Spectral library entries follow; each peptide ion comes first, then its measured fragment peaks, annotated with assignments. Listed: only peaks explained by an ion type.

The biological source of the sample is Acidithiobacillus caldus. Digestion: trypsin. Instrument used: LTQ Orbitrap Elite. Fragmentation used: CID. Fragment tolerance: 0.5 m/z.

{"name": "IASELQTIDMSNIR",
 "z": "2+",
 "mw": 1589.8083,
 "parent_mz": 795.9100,
 "peakList": [[401.17, 115, "b4+"], [489.25, 269, "y4+"], [514.23, 110, "b5+"], [620.32, 209, "y5+"], [735.36, 1000, "y6+"], [743.47, 148, "b7+"], [787.05, 949, "parent-H2O++"], [838.48, 188, "b8-H2O+"], [848.37, 302, "y7+"], [856.44, 142, "b8+"], [949.48, 412, "y8+"], [1077.55, 308, "y9+"], [1190.62, 167, "y10+"]]}
Match probability: 0.90

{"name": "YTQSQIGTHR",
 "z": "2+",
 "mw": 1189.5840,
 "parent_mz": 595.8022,
 "peakList": [[237.03, 57, "a2+"], [265.09, 38, "b2+"], [312.12, 75, "y2+"], [375.13, 65, "b3-H2O+"], [393.16, 50, "b3+"], [395.19, 68, "y3-H2O+"], [413.19, 103, "y3+"], [462.17, 48, "b4-H2O+"], [463.75, 189, "y8++"], [470.23, 482, "y4+"], [471.17, 106, "y4+ M+1"], [480.25, 135, "b4+"], [481.18, 50, "b4+ M+1"], [514.45, 212, "y9++"], [583.31, 308, "y5+"], [586.97, 1000, "parent-H2O++"], [608.27, 44, "b5+"], [703.36, 72, "b6-H2O+"], [711.42, 188, "y6+"], [712.41, 61, "y6+ M+1"], [721.37, 70, "b6+"], [798.43, 375, "y7+"], [799.44, 142, "y7+ M+1"], [909.44, 33, "y8-NH3+"], [926.52, 145, "y8+"], [927.52, 59, "y8+ M+1"], [1016.47, 64, "b9+"]]}
Match probability: 0.99